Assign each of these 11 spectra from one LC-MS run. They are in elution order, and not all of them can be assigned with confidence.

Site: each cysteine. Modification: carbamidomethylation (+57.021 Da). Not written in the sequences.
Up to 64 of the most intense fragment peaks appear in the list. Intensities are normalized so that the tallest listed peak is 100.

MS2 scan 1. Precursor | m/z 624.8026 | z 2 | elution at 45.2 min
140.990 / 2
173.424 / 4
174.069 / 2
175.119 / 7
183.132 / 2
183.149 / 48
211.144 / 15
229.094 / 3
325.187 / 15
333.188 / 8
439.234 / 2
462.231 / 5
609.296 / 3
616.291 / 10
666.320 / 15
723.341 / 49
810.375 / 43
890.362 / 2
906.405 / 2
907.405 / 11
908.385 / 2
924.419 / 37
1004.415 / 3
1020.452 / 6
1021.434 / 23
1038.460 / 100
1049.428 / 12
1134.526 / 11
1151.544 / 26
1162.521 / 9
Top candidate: PLNNSGGFESAR
Confidence: 0.99
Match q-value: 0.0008
Protein's organism: Homo sapiens
Order not fixed by the main ion series: S10-A11
Peaks accounted for:
140.990 / 2 unassigned
173.424 / 4 unassigned
174.069 / 2 unassigned
175.119 / 7 y1
183.132 / 2 unassigned
183.149 / 48 a2
211.144 / 15 b2
229.094 / 3 internal NN
325.187 / 15 b3
333.188 / 8 y3
439.234 / 2 b4
462.231 / 5 y4
609.296 / 3 y5
616.291 / 10 prec-NH3(2+)
666.320 / 15 y6
723.341 / 49 y7
810.375 / 43 y8
890.362 / 2 unassigned
906.405 / 2 y9-H2O
907.405 / 11 unassigned
908.385 / 2 unassigned
924.419 / 37 y9
1004.415 / 3 unassigned
1020.452 / 6 y10-H2O
1021.434 / 23 y10-NH3
1038.460 / 100 y10
1049.428 / 12 unassigned
1134.526 / 11 y11-NH3
1151.544 / 26 y11
1162.521 / 9 unassigned

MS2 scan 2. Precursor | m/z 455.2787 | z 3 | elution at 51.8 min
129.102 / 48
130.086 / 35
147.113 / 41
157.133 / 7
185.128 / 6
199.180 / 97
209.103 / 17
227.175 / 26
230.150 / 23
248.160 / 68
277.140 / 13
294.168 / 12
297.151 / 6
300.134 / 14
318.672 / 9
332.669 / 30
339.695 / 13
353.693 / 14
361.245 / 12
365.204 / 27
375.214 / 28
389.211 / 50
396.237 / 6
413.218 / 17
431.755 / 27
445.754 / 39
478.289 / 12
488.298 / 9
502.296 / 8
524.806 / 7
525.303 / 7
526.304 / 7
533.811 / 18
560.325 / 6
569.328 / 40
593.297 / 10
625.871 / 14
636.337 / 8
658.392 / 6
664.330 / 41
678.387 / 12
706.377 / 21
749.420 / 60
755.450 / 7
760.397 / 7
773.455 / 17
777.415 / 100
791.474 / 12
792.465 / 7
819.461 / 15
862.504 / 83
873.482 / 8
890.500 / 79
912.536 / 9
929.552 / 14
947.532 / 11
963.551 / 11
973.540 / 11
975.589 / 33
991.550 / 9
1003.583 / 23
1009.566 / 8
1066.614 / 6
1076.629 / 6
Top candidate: LLAHRPW(ox)LITK
Confidence: 0.65
Not ruled out: LLAHRP(ox)WLITK (0.10)
Peaks accounted for under the best match:
129.102 / 48 y1-H2O
130.086 / 35 y1-NH3
147.113 / 41 y1
157.133 / 7 internal LA-CO
185.128 / 6 internal LA
199.180 / 97 a2
209.103 / 17 internal AH
227.175 / 26 b2
230.150 / 23 y2-H2O
248.160 / 68 y2
277.140 / 13 unassigned
294.168 / 12 internal HR
297.151 / 6 unassigned
300.134 / 14 internal PW(ox)
318.672 / 9 unassigned
332.669 / 30 unassigned
339.695 / 13 unassigned
353.693 / 14 unassigned
361.245 / 12 y3
365.204 / 27 internal AHR
375.214 / 28 unassigned
389.211 / 50 unassigned
396.237 / 6 unassigned
413.218 / 17 internal PW(ox)L
431.755 / 27 unassigned
445.754 / 39 b7(2+)
478.289 / 12 internal LAHR
488.298 / 9 unassigned
502.296 / 8 b8(2+)
524.806 / 7 y8-H2O(2+)
525.303 / 7 y8-NH3(2+)
526.304 / 7 internal PW(ox)LI
533.811 / 18 y8(2+)
560.325 / 6 y9-H2O(2+)
569.328 / 40 y9(2+)
593.297 / 10 internal HRPW(ox)
625.871 / 14 y10(2+)
636.337 / 8 unassigned
658.392 / 6 y5-H2O
664.330 / 41 unassigned
678.387 / 12 unassigned
706.377 / 21 unassigned
749.420 / 60 unassigned
755.450 / 7 y6-H2O
760.397 / 7 unassigned
773.455 / 17 y6
777.415 / 100 unassigned
791.474 / 12 unassigned
792.465 / 7 unassigned
819.461 / 15 unassigned
862.504 / 83 a7
873.482 / 8 unassigned
890.500 / 79 b7
912.536 / 9 y7-NH3
929.552 / 14 y7
947.532 / 11 unassigned
963.551 / 11 unassigned
973.540 / 11 unassigned
975.589 / 33 a8
991.550 / 9 unassigned
1003.583 / 23 b8
1009.566 / 8 unassigned
1066.614 / 6 y8
1076.629 / 6 unassigned

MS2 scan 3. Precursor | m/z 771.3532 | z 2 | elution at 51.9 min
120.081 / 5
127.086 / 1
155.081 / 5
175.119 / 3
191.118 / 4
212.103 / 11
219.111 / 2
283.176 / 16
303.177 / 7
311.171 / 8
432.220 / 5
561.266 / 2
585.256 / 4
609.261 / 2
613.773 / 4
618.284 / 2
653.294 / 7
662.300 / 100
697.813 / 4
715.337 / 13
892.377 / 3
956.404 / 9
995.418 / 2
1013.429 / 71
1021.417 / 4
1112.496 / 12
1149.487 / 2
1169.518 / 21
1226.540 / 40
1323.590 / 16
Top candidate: FAPGGVGD(-h2o)SGPGEEQR
Confidence: 0.60
Not ruled out: FAPGGVGDS(-h2o)GPGEEQR (0.30)
Protein's organism: Homo sapiens
Peaks accounted for under the best match:
120.081 / 5 immonium F
127.086 / 1 internal PG-CO
155.081 / 5 internal PG
175.119 / 3 y1
191.118 / 4 a2
212.103 / 11 internal PGG
219.111 / 2 b2
283.176 / 16 unassigned
303.177 / 7 y2
311.171 / 8 internal PGGV
432.220 / 5 y3
561.266 / 2 y4
585.256 / 4 y12(2+)
609.261 / 2 unassigned
613.773 / 4 y13(2+)
618.284 / 2 y5
653.294 / 7 y14-H2O(2+)
662.300 / 100 y14(2+)
697.813 / 4 y15(2+)
715.337 / 13 y6
892.377 / 3 unassigned
956.404 / 9 y9
995.418 / 2 y10-H2O
1013.429 / 71 y10
1021.417 / 4 unassigned
1112.496 / 12 y11
1149.487 / 2 unassigned
1169.518 / 21 y12
1226.540 / 40 y13
1323.590 / 16 y14

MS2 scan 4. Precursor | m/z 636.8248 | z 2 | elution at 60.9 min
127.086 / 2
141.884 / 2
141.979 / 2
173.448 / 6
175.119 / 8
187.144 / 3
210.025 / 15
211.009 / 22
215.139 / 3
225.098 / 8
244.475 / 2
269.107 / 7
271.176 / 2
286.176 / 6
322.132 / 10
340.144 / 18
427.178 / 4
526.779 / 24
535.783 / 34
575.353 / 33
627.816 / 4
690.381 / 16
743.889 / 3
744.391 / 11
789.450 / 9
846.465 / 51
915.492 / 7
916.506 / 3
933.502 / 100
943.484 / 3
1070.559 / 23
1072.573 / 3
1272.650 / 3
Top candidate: AMHSGVDTSVLR
Confidence: 0.99
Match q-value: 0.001
Protein's organism: Homo sapiens
Order not fixed by the main ion series: A1-M2, T8-L11
Peaks accounted for:
127.086 / 2 unassigned
141.884 / 2 unassigned
141.979 / 2 unassigned
173.448 / 6 unassigned
175.119 / 8 y1
187.144 / 3 unassigned
210.025 / 15 unassigned
211.009 / 22 unassigned
215.139 / 3 unassigned
225.098 / 8 internal HS
244.475 / 2 unassigned
269.107 / 7 internal MH
271.176 / 2 y2-NH3
286.176 / 6 unassigned
322.132 / 10 b3-H2O
340.144 / 18 b3
427.178 / 4 b4
526.779 / 24 y10-H2O(2+)
535.783 / 34 y10(2+)
575.353 / 33 y5
627.816 / 4 prec-H2O(2+)
690.381 / 16 y6
743.889 / 3 unassigned
744.391 / 11 unassigned
789.450 / 9 y7
846.465 / 51 y8
915.492 / 7 y9-H2O
916.506 / 3 unassigned
933.502 / 100 y9
943.484 / 3 unassigned
1070.559 / 23 y10
1072.573 / 3 unassigned
1272.650 / 3 unassigned

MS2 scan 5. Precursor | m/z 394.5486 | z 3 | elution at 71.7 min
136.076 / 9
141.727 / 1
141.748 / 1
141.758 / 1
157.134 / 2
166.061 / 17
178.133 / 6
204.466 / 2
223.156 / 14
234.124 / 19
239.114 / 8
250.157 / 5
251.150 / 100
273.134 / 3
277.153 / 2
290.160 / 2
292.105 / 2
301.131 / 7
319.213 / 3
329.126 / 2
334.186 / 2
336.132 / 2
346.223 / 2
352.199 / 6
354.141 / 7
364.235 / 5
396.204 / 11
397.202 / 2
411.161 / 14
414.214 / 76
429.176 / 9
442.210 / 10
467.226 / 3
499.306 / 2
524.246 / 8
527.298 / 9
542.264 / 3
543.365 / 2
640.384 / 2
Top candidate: LHYLLLHTDG
Confidence: 0.99
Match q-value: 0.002
Protein's organism: Homo sapiens
Order not fixed by the main ion series: L1-H2, H7-G10
Peaks accounted for:
136.076 / 9 immonium Y
141.727 / 1 unassigned
141.748 / 1 unassigned
141.758 / 1 unassigned
157.134 / 2 unassigned
166.061 / 17 unassigned
178.133 / 6 unassigned
204.466 / 2 unassigned
223.156 / 14 a2
234.124 / 19 unassigned
239.114 / 8 internal HT
250.157 / 5 unassigned
251.150 / 100 b2
273.134 / 3 internal HY-CO
277.153 / 2 internal YL
290.160 / 2 unassigned
292.105 / 2 unassigned
301.131 / 7 internal HY
319.213 / 3 unassigned
329.126 / 2 unassigned
334.186 / 2 internal LHT-H2O
336.132 / 2 internal HTD-H2O
346.223 / 2 unassigned
352.199 / 6 internal LHT
354.141 / 7 internal HTD
364.235 / 5 internal LLH
396.204 / 11 b3-H2O
397.202 / 2 unassigned
411.161 / 14 y4-H2O
414.214 / 76 b3
429.176 / 9 y4
442.210 / 10 unassigned
467.226 / 3 internal LHTD
499.306 / 2 a4
524.246 / 8 y5-H2O
527.298 / 9 b4
542.264 / 3 y5
543.365 / 2 unassigned
640.384 / 2 b5

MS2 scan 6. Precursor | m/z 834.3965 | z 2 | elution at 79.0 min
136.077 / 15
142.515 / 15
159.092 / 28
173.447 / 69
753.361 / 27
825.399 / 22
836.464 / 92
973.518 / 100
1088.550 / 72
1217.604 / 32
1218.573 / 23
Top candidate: YTWEDHGYSLIQR
Confidence: 0.90
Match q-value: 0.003
Protein's organism: Homo sapiens
Order not fixed by the main ion series: Y1-W3, G7-R13
Peaks accounted for:
136.077 / 15 immonium Y
142.515 / 15 unassigned
159.092 / 28 immonium W
173.447 / 69 unassigned
753.361 / 27 unassigned
825.399 / 22 prec-H2O(2+)
836.464 / 92 y7
973.518 / 100 y8
1088.550 / 72 y9
1217.604 / 32 y10
1218.573 / 23 unassigned

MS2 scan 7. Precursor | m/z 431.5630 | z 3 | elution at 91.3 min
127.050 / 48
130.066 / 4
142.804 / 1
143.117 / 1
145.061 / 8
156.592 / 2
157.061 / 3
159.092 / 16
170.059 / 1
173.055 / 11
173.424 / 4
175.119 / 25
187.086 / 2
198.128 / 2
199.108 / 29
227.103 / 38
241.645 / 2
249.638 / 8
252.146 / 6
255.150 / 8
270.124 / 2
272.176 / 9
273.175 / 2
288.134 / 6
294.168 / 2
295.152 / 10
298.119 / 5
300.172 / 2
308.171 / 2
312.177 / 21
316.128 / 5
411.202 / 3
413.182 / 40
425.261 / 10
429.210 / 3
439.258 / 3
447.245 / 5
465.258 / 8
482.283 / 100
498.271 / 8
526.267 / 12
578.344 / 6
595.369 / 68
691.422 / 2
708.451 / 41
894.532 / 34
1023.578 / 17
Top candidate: GDPEWLLGLHR
Confidence: 0.99
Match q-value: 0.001
Protein's organism: Homo sapiens
Order not fixed by the main ion series: G1-D2
Peaks accounted for:
127.050 / 48 unassigned
130.066 / 4 unassigned
142.804 / 1 unassigned
143.117 / 1 unassigned
145.061 / 8 a2
156.592 / 2 y2(2+)
157.061 / 3 unassigned
159.092 / 16 immonium W
170.059 / 1 unassigned
173.055 / 11 b2
173.424 / 4 unassigned
175.119 / 25 y1
187.086 / 2 unassigned
198.128 / 2 unassigned
199.108 / 29 internal PE-CO
227.103 / 38 internal PE
241.645 / 2 y4(2+)
249.638 / 8 unassigned
252.146 / 6 unassigned
255.150 / 8 unassigned
270.124 / 2 unassigned
272.176 / 9 internal WL-CO
273.175 / 2 unassigned
288.134 / 6 internal EW-CO
294.168 / 2 y2-H2O
295.152 / 10 y2-NH3
298.119 / 5 internal EW-H2O
300.172 / 2 internal WL
308.171 / 2 internal GLH
312.177 / 21 y2
316.128 / 5 internal EW
411.202 / 3 internal EWL-H2O
413.182 / 40 internal PEW
425.261 / 10 y3
429.210 / 3 internal EWL
439.258 / 3 y7-NH3(2+)
447.245 / 5 unassigned
465.258 / 8 y4-NH3
482.283 / 100 y4
498.271 / 8 unassigned
526.267 / 12 internal PEWL
578.344 / 6 y5-NH3
595.369 / 68 y5
691.422 / 2 y6-NH3
708.451 / 41 y6
894.532 / 34 y7
1023.578 / 17 y8

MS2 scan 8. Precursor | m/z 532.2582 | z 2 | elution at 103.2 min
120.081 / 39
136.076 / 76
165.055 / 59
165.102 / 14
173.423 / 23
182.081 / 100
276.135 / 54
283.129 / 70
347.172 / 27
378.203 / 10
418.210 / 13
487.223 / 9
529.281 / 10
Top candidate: FQAAYSLTY
Confidence: 0.99
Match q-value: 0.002
Protein's organism: Homo sapiens
Order not fixed by the main ion series: F1-Q2, Y5-L7
Peaks accounted for:
120.081 / 39 immonium F
136.076 / 76 immonium Y
165.055 / 59 unassigned
165.102 / 14 unassigned
173.423 / 23 unassigned
182.081 / 100 y1
276.135 / 54 b2
283.129 / 70 y2
347.172 / 27 b3
378.203 / 10 y3-H2O
418.210 / 13 b4
487.223 / 9 unassigned
529.281 / 10 unassigned

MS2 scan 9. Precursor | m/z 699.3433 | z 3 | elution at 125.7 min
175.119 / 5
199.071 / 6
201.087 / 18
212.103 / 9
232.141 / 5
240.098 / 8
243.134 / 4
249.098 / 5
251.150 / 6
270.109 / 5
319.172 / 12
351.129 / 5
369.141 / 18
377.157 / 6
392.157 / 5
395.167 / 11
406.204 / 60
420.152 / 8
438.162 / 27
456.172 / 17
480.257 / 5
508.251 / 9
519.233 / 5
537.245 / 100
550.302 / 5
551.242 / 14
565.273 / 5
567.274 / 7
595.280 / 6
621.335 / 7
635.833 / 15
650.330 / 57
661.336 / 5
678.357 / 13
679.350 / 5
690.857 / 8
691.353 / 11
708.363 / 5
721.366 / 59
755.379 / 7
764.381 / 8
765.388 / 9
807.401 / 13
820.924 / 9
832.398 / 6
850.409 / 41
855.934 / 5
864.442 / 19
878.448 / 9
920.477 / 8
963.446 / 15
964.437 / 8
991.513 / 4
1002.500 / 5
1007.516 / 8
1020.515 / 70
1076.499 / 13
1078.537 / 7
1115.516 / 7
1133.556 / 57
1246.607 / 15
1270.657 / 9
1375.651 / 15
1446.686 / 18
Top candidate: EGAE(-h2o)SLEQHLGLEALMSSGR
Confidence: 0.45
Not ruled out: E(-h2o)GAESLEQHLGLEALMSSGR (0.40)
Protein's organism: Homo sapiens
Peaks accounted for under the best match:
175.119 / 5 y1
199.071 / 6 internal E(-h2o)S
201.087 / 18 internal EA
212.103 / 9 unassigned
232.141 / 5 y2
240.098 / 8 b3-H2O
243.134 / 4 internal LE
249.098 / 5 unassigned
251.150 / 6 internal HL
270.109 / 5 internal AE(-h2o)S
319.172 / 12 y3
351.129 / 5 b4-H2O
369.141 / 18 b4
377.157 / 6 internal EQH-H2O
392.157 / 5 unassigned
395.167 / 11 internal EQH
406.204 / 60 y4
420.152 / 8 unassigned
438.162 / 27 b5-H2O
456.172 / 17 b5
480.257 / 5 unassigned
508.251 / 9 internal LEQH
519.233 / 5 y5-H2O
537.245 / 100 y5
550.302 / 5 unassigned
551.242 / 14 b6-H2O
565.273 / 5 unassigned
567.274 / 7 unassigned
595.280 / 6 unassigned
621.335 / 7 unassigned
635.833 / 15 y12(2+)
650.330 / 57 y6
661.336 / 5 unassigned
678.357 / 13 unassigned
679.350 / 5 unassigned
690.857 / 8 y13-H2O(2+)
691.353 / 11 y13-NH3(2+)
708.363 / 5 unassigned
721.366 / 59 y7
755.379 / 7 y14-H2O(2+)
764.381 / 8 y14(2+)
765.388 / 9 unassigned
807.401 / 13 unassigned
820.924 / 9 y15(2+)
832.398 / 6 y8-H2O
850.409 / 41 y8
855.934 / 5 y16-NH3(2+)
864.442 / 19 y16(2+)
878.448 / 9 unassigned
920.477 / 8 unassigned
963.446 / 15 unassigned
964.437 / 8 unassigned
991.513 / 4 unassigned
1002.500 / 5 y10-H2O
1007.516 / 8 unassigned
1020.515 / 70 y10
1076.499 / 13 b10
1078.537 / 7 unassigned
1115.516 / 7 b11-H2O
1133.556 / 57 unassigned
1246.607 / 15 b12
1270.657 / 9 y12
1375.651 / 15 b13
1446.686 / 18 b14

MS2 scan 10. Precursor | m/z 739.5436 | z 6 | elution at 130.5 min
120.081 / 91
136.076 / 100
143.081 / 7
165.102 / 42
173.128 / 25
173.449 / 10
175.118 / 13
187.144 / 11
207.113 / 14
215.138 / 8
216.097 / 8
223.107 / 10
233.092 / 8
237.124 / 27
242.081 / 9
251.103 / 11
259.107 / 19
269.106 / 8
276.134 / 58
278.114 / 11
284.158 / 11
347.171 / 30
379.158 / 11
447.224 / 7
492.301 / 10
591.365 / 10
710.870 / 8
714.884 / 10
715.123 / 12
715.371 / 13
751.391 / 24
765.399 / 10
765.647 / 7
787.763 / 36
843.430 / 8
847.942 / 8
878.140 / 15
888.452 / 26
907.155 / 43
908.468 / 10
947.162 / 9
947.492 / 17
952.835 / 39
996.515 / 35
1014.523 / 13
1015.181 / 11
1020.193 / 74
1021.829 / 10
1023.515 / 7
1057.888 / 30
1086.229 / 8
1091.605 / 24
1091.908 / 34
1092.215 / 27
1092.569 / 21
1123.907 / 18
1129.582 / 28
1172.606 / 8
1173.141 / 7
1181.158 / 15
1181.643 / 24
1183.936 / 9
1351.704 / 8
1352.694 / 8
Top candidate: FQAAYSLTYNTIAMHSGVDTSVLRRAIWNYIHCVFGIR with an M+1 precursor
Confidence: 0.15
Not ruled out: FQAAYSLTYNTIAMHSGVDTSVLRRAIWN(deam)YIHCVFGIR (0.15); FQAAYSLTYN(deam)TIAMHSGVDTSVLRRAIWNYIHCVFGIR (0.10)
Peaks accounted for under the best match:
120.081 / 91 immonium F
136.076 / 100 immonium Y
143.081 / 7 internal AA
165.102 / 42 unassigned
173.128 / 25 unassigned
173.449 / 10 unassigned
175.118 / 13 y1
187.144 / 11 internal LT-CO
207.113 / 14 unassigned
215.138 / 8 internal LT
216.097 / 8 internal NT
223.107 / 10 internal YS-CO
233.092 / 8 internal YS-H2O
237.124 / 27 unassigned
242.081 / 9 unassigned
251.103 / 11 internal YS
259.107 / 19 b2-NH3
269.106 / 8 internal MH
276.134 / 58 b2
278.114 / 11 internal YN
284.158 / 11 unassigned
347.171 / 30 b3
379.158 / 11 internal TYN
447.224 / 7 unassigned
492.301 / 10 y4
591.365 / 10 y5
710.870 / 8 unassigned
714.884 / 10 unassigned
715.123 / 12 unassigned
715.371 / 13 unassigned
751.391 / 24 y6
765.399 / 10 unassigned
765.647 / 7 unassigned
787.763 / 36 y19(3+)
843.430 / 8 unassigned
847.942 / 8 unassigned
878.140 / 15 y22(3+)
888.452 / 26 y7
907.155 / 43 y23(3+)
908.468 / 10 unassigned
947.162 / 9 unassigned
947.492 / 17 unassigned
952.835 / 39 y24(3+)
996.515 / 35 y25(3+)
1014.523 / 13 unassigned
1015.181 / 11 unassigned
1020.193 / 74 y26(3+)
1021.829 / 10 unassigned
1023.515 / 7 unassigned
1057.888 / 30 y27(3+)
1086.229 / 8 unassigned
1091.605 / 24 unassigned
1091.908 / 34 unassigned
1092.215 / 27 unassigned
1092.569 / 21 unassigned
1123.907 / 18 unassigned
1129.582 / 28 y29(3+)
1172.606 / 8 unassigned
1173.141 / 7 unassigned
1181.158 / 15 y19(2+)
1181.643 / 24 unassigned
1183.936 / 9 y30(3+)
1351.704 / 8 y23-NH3(2+)
1352.694 / 8 unassigned

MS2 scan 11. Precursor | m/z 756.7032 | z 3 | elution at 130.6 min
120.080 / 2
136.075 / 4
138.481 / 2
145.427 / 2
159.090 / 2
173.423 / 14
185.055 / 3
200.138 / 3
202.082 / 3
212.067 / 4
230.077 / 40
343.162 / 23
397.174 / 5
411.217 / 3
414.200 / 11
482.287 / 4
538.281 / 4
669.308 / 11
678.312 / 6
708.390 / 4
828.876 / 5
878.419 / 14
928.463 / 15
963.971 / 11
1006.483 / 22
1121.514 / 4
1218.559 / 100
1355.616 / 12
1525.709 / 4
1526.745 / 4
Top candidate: DNLAVVMGLHPDYFTSFWR
Confidence: 0.99
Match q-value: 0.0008
Protein's organism: Homo sapiens
Order not fixed by the main ion series: D1-N2, G8-L9, Y13-R19
Peaks accounted for:
120.080 / 2 immonium F
136.075 / 4 immonium Y
138.481 / 2 unassigned
145.427 / 2 unassigned
159.090 / 2 immonium W
173.423 / 14 unassigned
185.055 / 3 unassigned
200.138 / 3 unassigned
202.082 / 3 a2
212.067 / 4 b2-H2O
230.077 / 40 b2
343.162 / 23 b3
397.174 / 5 b4-NH3
411.217 / 3 unassigned
414.200 / 11 b4
482.287 / 4 unassigned
538.281 / 4 unassigned
669.308 / 11 y10-H2O(2+)
678.312 / 6 y10(2+)
708.390 / 4 unassigned
828.876 / 5 y13(2+)
878.419 / 14 y14(2+)
928.463 / 15 unassigned
963.971 / 11 unassigned
1006.483 / 22 y7
1121.514 / 4 y8
1218.559 / 100 y9
1355.616 / 12 y10
1525.709 / 4 y12
1526.745 / 4 unassigned

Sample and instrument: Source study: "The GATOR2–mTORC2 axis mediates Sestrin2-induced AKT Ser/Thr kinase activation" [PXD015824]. Species sampled: Homo sapiens. The sample was digested using trypsin. Measured on Orbitrap Fusion (HCD).